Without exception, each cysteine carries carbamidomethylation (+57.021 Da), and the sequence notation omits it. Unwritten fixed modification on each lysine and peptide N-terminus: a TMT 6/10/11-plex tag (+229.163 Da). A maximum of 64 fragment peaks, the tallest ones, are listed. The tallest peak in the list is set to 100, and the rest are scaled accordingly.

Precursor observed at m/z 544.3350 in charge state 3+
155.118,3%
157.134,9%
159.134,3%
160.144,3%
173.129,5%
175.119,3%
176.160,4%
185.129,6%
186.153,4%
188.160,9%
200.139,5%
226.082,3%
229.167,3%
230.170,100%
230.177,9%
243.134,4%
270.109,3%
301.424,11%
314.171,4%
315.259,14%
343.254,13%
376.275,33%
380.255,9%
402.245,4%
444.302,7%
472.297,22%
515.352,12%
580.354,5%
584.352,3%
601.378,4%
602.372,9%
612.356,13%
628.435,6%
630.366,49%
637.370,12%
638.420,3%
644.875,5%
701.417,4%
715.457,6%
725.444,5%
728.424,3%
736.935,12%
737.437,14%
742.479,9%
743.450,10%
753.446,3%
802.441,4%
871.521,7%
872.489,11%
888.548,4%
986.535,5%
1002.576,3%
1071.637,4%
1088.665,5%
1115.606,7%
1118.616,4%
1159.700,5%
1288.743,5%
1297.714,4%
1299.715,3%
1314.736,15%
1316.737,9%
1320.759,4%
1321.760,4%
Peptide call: LEASIENLRK
Posterior probability: 99%
Lower-ranked matches: none found
Formula: C66[13C]8H129N17[15N]2O21
Monoisotopic mass: 1629.9820 Da
Intensity explained: 65%
Cleavages seen: 8 of 9
Neutral mass: 1629.983 Da
Annotated peaks:
intact tag: 230.170
b4: 630.366
y1: 376.275
b2: 472.297
a1: 315.259
b4-H2O: 612.356
b1: 343.254
y2-NH3: 515.352
b6: 872.489
b5: 743.450
a4: 602.372
y4^2+: 380.255
y4-NH3: 742.479
y5-NH3: 871.521
a2: 444.302
y3-NH3: 628.435
a5: 715.457
b7: 986.535
y9^2+: 644.875
y8^2+: 580.354
y7: 1088.665
b5-H2O: 725.444
y8: 1159.700
y9: 1288.743
y5: 888.548
y7-NH3: 1071.637
internal IE: 243.134

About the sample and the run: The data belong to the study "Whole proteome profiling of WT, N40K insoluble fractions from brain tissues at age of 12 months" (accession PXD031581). Source organism: Mus musculus. Conditions of this sample: run type: fraction series; material: hippocampus; time: 12 months of age; extract: RIPA-insoluble fraction (8 M urea, 2% SDS); tmt mix: wild type and N40K transgenic; fraction: 15. Digestion protease: trypsin. The peptide ions were fragmented by HCD; the mass spectrometer was Q Exactive HF.